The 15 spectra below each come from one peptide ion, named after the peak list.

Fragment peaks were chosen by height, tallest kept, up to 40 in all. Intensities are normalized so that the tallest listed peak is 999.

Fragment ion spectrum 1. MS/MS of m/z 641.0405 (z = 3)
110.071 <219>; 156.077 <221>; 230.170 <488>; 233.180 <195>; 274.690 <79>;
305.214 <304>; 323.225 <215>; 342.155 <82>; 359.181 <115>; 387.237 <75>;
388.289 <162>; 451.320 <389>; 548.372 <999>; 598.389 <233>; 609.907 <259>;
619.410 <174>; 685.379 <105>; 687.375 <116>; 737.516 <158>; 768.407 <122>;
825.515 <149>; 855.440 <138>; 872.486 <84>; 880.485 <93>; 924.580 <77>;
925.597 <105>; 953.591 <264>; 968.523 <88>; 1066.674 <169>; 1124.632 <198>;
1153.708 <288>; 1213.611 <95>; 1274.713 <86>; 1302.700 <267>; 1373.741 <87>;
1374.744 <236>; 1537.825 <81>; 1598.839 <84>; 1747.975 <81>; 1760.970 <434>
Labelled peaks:
- 274.690: y2^2
- 305.214: whole tag
- 451.320: y1
- 548.372: y2
- 619.410: y3
- 687.375: b7^2
- 737.516: b1
- 768.407: y4
- 855.440: y5
- 925.597: a3
- 953.591: b3
- 968.523: y6
- 1066.674: b4
- 1153.708: b5
- 1274.713: a6
- 1302.700: b6
- 1373.741: b7
Sequence: [+304.2071]-K[+304.2071]SELSC[+45.9877]APK[+304.2071] (0.90)

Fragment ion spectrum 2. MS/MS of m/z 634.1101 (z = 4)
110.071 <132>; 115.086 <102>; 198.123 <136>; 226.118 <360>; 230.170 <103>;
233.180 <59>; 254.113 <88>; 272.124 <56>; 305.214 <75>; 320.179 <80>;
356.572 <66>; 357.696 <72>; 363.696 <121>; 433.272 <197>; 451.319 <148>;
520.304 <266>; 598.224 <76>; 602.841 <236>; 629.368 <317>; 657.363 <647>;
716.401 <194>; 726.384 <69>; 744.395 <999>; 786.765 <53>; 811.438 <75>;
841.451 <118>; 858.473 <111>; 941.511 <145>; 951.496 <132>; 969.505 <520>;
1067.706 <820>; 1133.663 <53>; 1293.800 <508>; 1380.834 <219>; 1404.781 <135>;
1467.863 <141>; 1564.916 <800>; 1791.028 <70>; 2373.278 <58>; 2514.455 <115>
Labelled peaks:
- 110.071: immonium H
- 198.123: int(PQ-CO)
- 226.118: int(PQ)
- 254.113: int(PSS-H2O)
- 272.124: int(PSS)
- 305.214: whole tag
- 320.179: b3-H2O^2
- 356.572: y4^3
- 363.696: b4-H2O^2
- 433.272: b1
- 451.319: y1
- 520.304: b2
- 629.368: a3
- 657.363: b3
- 716.401: a4
- 726.384: b4-H2O
- 744.395: b4
- 841.451: b5
- 941.511: a6
- 951.496: b6-H2O
- 969.505: b6
- 1067.706: y4
- 1293.800: y6
- 1380.834: y7
- 1467.863: y8
- 1564.916: y9
Sequence: (tmtpro)-QSHSPQPSSPEPSK(tmtpro)K(tmtpro) (0.99)

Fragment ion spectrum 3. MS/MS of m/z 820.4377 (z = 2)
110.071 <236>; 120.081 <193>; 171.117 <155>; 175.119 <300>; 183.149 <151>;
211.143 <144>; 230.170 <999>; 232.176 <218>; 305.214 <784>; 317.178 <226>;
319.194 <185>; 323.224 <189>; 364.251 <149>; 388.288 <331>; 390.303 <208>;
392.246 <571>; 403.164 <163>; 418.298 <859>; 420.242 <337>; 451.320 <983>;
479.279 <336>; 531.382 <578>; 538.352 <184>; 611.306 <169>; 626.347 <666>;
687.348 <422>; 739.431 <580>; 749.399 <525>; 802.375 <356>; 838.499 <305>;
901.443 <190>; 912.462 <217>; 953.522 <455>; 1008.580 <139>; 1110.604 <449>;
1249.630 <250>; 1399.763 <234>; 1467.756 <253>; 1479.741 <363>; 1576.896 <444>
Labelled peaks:
- 120.081: immonium F
- 305.214: whole tag
- 364.251: a1
- 392.246: b1
- 451.320: y1
- 479.279: b2
- 538.352: y2
- 626.347: b3
- 687.348: y3
- 739.431: b4
- 802.375: y4
- 838.499: b5
- 901.443: y5
- 953.522: b6
Sequence: [+304.2071]-SSFLVDC[+45.9877]SK[+304.2071] (0.90)

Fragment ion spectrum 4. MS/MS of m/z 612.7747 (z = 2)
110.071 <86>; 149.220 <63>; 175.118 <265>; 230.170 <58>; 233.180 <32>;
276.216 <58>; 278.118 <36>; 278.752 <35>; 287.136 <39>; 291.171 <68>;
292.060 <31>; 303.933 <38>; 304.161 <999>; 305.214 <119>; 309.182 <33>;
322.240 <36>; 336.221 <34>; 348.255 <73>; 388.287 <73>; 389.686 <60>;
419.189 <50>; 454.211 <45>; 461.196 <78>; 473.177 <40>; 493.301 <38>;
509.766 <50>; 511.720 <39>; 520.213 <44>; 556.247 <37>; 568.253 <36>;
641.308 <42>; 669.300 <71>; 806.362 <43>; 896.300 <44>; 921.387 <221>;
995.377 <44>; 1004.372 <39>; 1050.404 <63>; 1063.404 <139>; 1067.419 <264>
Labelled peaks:
- 110.071: immonium H
- 175.118: y1
- 287.136: y2-NH3
- 304.161: y2
- 305.214: whole tag
- 419.189: y3
- 454.211: b1
- 461.196: b5^2
- 556.247: y4
- 568.253: b2
- 641.308: a3
- 669.300: b3
- 806.362: b4
- 921.387: b5
Sequence: [+304.2071]-C[+45.9877]NTHDER (0.90)

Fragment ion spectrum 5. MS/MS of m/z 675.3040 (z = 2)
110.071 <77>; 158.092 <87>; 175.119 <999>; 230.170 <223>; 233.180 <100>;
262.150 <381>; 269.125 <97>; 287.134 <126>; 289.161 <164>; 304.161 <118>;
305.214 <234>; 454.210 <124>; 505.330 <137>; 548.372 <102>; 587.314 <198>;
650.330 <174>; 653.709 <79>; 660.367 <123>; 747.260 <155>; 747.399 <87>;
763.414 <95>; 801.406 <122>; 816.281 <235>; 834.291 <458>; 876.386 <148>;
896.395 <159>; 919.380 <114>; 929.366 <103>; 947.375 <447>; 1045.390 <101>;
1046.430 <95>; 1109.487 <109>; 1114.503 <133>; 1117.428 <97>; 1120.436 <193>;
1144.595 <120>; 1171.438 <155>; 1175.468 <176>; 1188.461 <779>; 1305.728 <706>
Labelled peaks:
- 158.092: y1-NH3
- 175.119: y1
- 287.134: y2-NH3
- 304.161: y2
- 305.214: whole tag
- 454.210: b1
- 660.367: y6
- 747.260: b4
- 747.399: y7
- 816.281: b5-H2O
- 834.291: b5
- 896.395: y8
- 919.380: a6
- 929.366: b6-H2O
- 947.375: b6
Sequence: [+304.2071]-C[+45.9877]C[+45.9877]SGSLVER (0.90)

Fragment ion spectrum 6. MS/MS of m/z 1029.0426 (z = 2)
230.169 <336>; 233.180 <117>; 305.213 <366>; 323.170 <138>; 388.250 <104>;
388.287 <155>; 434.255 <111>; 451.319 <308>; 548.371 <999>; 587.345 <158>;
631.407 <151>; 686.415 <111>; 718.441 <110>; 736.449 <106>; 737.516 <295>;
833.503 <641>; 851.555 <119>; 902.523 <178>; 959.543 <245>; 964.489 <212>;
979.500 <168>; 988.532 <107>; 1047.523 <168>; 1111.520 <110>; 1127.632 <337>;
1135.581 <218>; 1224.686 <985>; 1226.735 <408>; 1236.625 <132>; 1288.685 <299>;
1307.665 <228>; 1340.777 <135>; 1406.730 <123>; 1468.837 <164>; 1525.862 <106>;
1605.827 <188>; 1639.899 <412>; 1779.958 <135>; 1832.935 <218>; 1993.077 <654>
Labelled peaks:
- 305.213: whole tag
- 587.345: b3-CH4SO
- 686.415: b4-CH4SO
- 979.500: y9
- 1135.581: y11
- 1236.625: y12
- 1307.665: y13
- 1406.730: y14
- 1605.827: y16
Sequence: (tmtpro)-M(ox)AQVATGVGSNQITFGR (0.90)

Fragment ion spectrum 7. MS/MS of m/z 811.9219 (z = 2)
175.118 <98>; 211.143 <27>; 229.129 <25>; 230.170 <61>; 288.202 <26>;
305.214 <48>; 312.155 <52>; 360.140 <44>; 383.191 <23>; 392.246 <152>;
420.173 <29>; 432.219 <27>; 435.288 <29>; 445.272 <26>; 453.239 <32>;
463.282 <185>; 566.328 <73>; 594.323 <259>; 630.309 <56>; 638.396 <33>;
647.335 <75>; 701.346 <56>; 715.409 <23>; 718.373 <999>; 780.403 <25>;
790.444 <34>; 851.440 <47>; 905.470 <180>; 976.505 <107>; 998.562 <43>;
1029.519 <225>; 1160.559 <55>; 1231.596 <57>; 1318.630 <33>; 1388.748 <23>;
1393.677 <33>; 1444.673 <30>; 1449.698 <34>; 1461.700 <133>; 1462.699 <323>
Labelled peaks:
- 175.118: y1
- 211.143: int(PL)
- 288.202: y2
- 305.214: whole tag
- 312.155: int(PVD)
- 360.140: int(PLC[+45.9877])
- 383.191: int(PVDA)
- 392.246: b1
- 420.173: y3-NH3
- 435.288: a2
- 445.272: b2-H2O
- 463.282: b2
- 566.328: a3
- 594.323: b3
- 630.309: y5-NH3
- 647.335: y5
- 701.346: y6-NH3
- 718.373: y6
- 790.444: b5
- 905.470: b6
- 976.505: b7
- 1029.519: y9
- 1160.559: y10
- 1231.596: y11
Sequence: [+304.2071]-SAMPVDAPLC[+45.9877]LR (0.90)

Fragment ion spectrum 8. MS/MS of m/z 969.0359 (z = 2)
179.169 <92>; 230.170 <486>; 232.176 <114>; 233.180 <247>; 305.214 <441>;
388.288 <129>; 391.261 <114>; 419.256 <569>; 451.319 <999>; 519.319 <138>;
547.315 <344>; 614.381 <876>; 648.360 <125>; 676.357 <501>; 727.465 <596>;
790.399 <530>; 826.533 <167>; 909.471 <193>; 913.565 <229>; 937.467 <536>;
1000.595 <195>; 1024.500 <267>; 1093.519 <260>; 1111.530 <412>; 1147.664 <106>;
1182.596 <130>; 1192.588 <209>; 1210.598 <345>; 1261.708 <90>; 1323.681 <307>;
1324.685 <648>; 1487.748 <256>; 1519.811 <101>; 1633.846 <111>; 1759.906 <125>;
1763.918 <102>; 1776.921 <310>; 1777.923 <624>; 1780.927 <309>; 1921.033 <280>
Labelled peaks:
- 305.214: whole tag
- 391.261: a1
- 419.256: b1
- 451.319: y1
- 519.319: a2
- 547.315: b2
- 614.381: y2
- 648.360: a3
- 676.357: b3
- 727.465: y3
- 790.399: b4
- 826.533: y4
- 909.471: a5
- 913.565: y5
- 937.467: b5
- 1000.595: y6
- 1024.500: b6
- 1093.519: b7-H2O
- 1111.530: b7
- 1147.664: y7
- 1182.596: a8
- 1192.588: b8-H2O
- 1210.598: b8
- 1261.708: y8
- 1323.681: b9
Sequence: (tmtpro)-NQENFSSVLYK(tmtpro) (0.99)

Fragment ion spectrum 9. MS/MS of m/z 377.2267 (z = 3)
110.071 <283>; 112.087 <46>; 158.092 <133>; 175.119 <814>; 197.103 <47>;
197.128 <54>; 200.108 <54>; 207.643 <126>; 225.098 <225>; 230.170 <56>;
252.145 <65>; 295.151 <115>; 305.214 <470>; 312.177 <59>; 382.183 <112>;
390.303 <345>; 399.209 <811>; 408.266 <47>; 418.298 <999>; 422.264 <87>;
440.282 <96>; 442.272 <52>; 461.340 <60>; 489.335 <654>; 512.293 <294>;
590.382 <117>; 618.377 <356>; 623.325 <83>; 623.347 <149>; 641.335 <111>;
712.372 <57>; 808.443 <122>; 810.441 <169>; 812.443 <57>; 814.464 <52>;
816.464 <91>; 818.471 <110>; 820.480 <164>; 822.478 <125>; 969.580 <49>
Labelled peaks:
- 110.071: immonium H
- 112.087: immonium R-NH3
- 158.092: y1-NH3
- 175.119: y1
- 197.103: int(SH-CO)
- 200.108: y3^2
- 225.098: int(SH)
- 295.151: y2-NH3
- 305.214: whole tag
- 312.177: y2
- 382.183: y3-NH3
- 390.303: a1
- 399.209: y3
- 418.298: b1
- 461.340: a2
- 489.335: b2
- 512.293: y4
- 590.382: a3
- 618.377: b3
- 623.325: y5-H2O
- 641.335: y5
- 712.372: y6
Sequence: (tmtpro)-LAEISHR (0.99)

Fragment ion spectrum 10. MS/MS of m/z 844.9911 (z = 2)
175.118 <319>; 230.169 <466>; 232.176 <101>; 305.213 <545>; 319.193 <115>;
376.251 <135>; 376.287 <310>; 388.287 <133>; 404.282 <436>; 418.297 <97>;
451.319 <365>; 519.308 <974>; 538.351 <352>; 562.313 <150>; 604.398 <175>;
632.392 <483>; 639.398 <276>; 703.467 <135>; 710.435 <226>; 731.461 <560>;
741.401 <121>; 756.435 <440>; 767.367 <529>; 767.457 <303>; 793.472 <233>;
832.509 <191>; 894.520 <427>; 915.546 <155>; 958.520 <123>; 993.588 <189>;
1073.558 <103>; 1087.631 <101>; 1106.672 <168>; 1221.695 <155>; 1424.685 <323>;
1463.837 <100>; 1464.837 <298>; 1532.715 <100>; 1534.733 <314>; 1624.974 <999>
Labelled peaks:
- 305.213: whole tag
- 376.287: a1
- 404.282: b1
- 451.319: y1
- 519.308: b2
- 538.351: y2
- 604.398: a3
- 632.392: b3
- 639.398: y3
- 703.467: a4
- 710.435: y4
- 731.461: b4
- 793.472: y5-CH4SO
- 832.509: b5
- 894.520: y6-CH4SO
- 915.546: b6-CH4SO
- 958.520: y6
- 993.588: y7-CH4SO
- 1087.631: b8-CH4SO
- 1106.672: y8-CH4SO
- 1221.695: y9-CH4SO
Sequence: (tmtpro)-VDLVTM(ox)ATSK(tmtpro) (0.99)

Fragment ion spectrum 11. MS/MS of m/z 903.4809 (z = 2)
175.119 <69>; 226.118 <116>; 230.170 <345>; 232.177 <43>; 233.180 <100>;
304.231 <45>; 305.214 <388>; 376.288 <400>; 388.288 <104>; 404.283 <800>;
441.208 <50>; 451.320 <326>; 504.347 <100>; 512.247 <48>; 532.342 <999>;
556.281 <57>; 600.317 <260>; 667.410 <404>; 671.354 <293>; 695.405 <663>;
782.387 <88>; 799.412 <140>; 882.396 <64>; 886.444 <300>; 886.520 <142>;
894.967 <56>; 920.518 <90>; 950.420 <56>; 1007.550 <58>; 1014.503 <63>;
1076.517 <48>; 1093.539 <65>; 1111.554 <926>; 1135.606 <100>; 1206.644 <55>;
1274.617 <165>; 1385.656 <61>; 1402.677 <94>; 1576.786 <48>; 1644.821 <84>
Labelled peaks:
- 226.118: int(PQ)
- 305.214: whole tag
- 376.288: a1
- 404.283: b1
- 441.208: int(PQSQ)
- 451.320: y1
- 504.347: a2
- 512.247: int(PQSQA)
- 532.342: b2
- 556.281: y7^2
- 600.317: y2
- 667.410: a3
- 671.354: y3
- 695.405: b3
- 782.387: y4-NH3
- 799.412: y4
- 886.444: y5
- 894.967: p-NH3^2
- 920.518: b5
- 1007.550: b6
- 1014.503: y6
- 1093.539: y7-H2O
- 1111.554: y7
- 1135.606: b7
- 1206.644: b8
- 1274.617: y8
- 1385.656: y9-NH3
- 1402.677: y9
Sequence: [+304.2071]-VQYPQSQAC[+45.9877]K[+304.2071] (0.90)

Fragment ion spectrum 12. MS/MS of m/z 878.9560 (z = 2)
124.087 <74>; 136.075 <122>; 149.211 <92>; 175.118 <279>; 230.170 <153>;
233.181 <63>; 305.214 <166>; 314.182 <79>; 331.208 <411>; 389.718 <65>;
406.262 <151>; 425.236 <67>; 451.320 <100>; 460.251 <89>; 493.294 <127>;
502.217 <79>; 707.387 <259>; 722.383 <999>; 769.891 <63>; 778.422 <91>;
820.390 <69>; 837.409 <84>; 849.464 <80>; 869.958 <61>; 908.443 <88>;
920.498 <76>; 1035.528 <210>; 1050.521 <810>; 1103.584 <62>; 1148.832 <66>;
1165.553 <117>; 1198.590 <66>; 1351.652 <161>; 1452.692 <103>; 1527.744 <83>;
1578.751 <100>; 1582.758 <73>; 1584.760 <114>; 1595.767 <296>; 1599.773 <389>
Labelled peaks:
- 136.075: immonium Y
- 175.118: y1
- 305.214: whole tag
- 314.182: y3-NH3
- 331.208: y3
- 406.262: b1
- 460.251: y4
- 493.294: b2
- 707.387: b4
- 722.383: y6
- 778.422: b5
- 820.390: y7-NH3
- 837.409: y7
- 849.464: b6
- 908.443: y8
- 920.498: b7
- 1035.528: b8
- 1050.521: y10
- 1165.553: y11
- 1198.590: b9
- 1351.652: y13
Sequence: (tmtpro)-TSVDAAADYVEGVR (0.99)

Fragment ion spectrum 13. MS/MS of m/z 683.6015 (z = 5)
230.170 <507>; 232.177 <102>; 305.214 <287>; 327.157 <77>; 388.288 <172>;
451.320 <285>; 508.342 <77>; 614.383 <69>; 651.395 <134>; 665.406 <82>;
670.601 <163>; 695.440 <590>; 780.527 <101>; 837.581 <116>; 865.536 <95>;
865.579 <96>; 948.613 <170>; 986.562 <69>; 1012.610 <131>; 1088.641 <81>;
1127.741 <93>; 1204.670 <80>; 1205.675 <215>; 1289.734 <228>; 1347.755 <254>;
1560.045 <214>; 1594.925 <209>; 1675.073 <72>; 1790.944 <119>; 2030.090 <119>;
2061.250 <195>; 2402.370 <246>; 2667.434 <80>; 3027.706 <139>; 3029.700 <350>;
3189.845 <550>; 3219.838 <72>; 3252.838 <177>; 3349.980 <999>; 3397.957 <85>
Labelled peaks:
- 305.214: whole tag
- 451.320: y1
- 695.440: y3
- 780.527: y5^2
- 837.581: a2
- 865.579: b2
- 948.613: b3-CH4SO
- 1012.610: b3
- 1088.641: y11^2
- 1127.741: y4
- 1289.734: b6-CH4SO
- 1560.045: y5
- 1675.073: y6
- 1790.944: b11-CH4SO
- 2061.250: y10
- 2402.370: y13
Sequence: (tmtpro)-QK(tmtpro)M(ox)PEDGLSEDK(tmtpro)K(tmtpro)PFK(tmtpro) (0.99)

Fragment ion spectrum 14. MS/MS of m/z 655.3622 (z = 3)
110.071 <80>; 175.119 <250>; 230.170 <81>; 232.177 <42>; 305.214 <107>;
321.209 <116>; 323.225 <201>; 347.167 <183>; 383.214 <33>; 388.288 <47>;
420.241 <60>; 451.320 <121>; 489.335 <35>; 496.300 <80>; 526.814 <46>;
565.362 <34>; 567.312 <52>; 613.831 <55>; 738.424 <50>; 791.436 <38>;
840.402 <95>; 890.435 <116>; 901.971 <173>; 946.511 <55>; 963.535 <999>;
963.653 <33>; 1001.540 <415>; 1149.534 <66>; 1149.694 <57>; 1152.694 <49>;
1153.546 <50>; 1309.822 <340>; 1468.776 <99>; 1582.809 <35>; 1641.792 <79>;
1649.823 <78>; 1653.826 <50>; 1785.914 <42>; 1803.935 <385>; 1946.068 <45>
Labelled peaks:
- 110.071: immonium H
- 175.119: y1
- 305.214: whole tag
- 383.214: y3
- 496.300: y4
- 613.831: b5^2
- 738.424: y6
- 791.436: b8^2
- 946.511: y8-NH3
- 963.535: y8
- 1001.540: b3
- 1468.776: b7
Sequence: [+304.2071]-C[+45.9877]K[+304.2071]DPQLEIAHR (0.90)

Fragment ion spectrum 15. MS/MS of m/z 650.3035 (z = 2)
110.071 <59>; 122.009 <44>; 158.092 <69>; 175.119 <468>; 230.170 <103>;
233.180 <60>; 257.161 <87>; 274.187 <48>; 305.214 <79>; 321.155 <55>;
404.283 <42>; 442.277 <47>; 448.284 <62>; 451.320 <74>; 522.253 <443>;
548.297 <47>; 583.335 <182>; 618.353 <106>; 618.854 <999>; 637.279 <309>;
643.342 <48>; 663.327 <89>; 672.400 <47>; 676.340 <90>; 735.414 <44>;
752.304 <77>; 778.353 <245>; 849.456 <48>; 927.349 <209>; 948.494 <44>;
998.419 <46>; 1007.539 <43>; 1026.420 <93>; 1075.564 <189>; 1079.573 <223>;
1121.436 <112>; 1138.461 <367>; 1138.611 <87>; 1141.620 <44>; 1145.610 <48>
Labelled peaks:
- 158.092: y1-NH3
- 175.119: y1
- 257.161: y2-NH3
- 274.187: y2
- 305.214: whole tag
- 522.253: y4
- 548.297: b2
- 637.279: y5
- 663.327: b3
- 752.304: y6
- 778.353: b4
- 927.349: b5
- 998.419: a6
- 1026.420: b6
Sequence: [+304.2071]-NEDDC[+45.9877]VVR (0.90)

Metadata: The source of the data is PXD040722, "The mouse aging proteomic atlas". Sample organism: Mus musculus. Proteins were cut into peptides with trypsin. Source instrument: Orbitrap Fusion Lumos.